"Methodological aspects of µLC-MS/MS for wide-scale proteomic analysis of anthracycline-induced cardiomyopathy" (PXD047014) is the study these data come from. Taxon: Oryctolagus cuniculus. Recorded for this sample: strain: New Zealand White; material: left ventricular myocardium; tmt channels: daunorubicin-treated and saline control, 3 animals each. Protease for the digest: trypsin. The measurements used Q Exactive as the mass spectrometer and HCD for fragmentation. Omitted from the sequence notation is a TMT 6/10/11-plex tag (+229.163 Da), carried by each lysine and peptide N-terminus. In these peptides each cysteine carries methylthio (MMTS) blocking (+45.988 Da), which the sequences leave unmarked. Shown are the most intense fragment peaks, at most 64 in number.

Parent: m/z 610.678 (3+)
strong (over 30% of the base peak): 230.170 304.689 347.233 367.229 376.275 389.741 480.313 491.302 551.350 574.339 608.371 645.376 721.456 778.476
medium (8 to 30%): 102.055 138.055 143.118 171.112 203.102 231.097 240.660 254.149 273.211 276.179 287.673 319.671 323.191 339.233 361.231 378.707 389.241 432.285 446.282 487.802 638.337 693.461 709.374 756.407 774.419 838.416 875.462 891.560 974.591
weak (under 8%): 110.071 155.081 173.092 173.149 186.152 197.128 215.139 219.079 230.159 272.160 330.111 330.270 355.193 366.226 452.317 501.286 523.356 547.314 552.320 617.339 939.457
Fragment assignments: y(1) +K = 376.275 | y(2) +D = 491.302 | y(3) +M[Oxidation] = 638.337 | y(3)²⁺ = 319.671 | y(4) +A = 709.374 | y(4)²⁺ = 355.193 | y(5) +E = 838.416 | y(6) +T = 939.457 | b(1) +H = 367.229 | b(2) +L = 480.313 | b(2)²⁺ = 240.660 | b(3) +A = 551.350 | b(3)²⁺ = 276.179 | b(4) +G = 608.371 | b(4)²⁺ = 304.689 | b(5) +L = 721.456 | b(5)²⁺ = 361.231 | b(6) +G = 778.476 | b(6)²⁺ = 389.741 | b(7) +L = 891.560 | b(7)²⁺ = 446.282 | y(3)-CH4SO = 574.339 | y(3)-CH4SO²⁺ = 287.673 | y(4)-CH4SO = 645.376 | y(4)-CH4SO²⁺ = 323.191 | y(5)-CH4SO = 774.419 | y(6)-CH4SO = 875.462 | b(8)-H2O = 974.591 | b(8)-H2O²⁺ = 487.802 | b(9)-H2O²⁺ = 552.320 | a(1) = 339.233 | a(2) = 452.317 | a(3) = 523.356 | a(5) = 693.461 | internal GL-CO = 143.118 | internal GL = 171.112 | internal LT-H2O = 197.128 | internal TE-CO = 203.102 | internal LT = 215.139 | internal AM[Oxidation] = 219.079 | internal TE = 231.097 | internal GLT-H2O = 254.149 | internal GLT = 272.160 | E immonium = 102.055 | H immonium = 110.071 | whole tag = 230.170
Candidate sequences: {"HLAGLGLTEAM[Oxidation]DK": 0.99}
Formula: C74[13C]8H138N18[15N]2O24S; Explained intensity: 89%; Backbone bonds with an ion: 12 of 12; Precursor neutral mass: 1829.012 Da; Order taken from the database: none